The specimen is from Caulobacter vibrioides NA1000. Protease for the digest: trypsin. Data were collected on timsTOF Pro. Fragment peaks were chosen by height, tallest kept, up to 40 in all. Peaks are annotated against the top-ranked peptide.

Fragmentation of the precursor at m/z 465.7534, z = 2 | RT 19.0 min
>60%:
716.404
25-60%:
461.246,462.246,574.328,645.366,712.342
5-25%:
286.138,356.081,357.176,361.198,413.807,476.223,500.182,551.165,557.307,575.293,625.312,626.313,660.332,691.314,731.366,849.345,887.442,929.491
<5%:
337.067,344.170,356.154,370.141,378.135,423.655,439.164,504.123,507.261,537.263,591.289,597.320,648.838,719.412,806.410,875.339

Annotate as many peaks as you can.
* 461.25 = y4
* 574.33 = y5
* 645.37 = y6
* 716.40 = y7
* 286.14 = b3
* 357.18 = b4
* 557.31 = y5-17

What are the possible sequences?
DVAAIAQSR
Confidence: near certain
Competing matches: none

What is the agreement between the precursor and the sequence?
The error is -0.9 ppm relative to the theoretical m/z of 465.7538.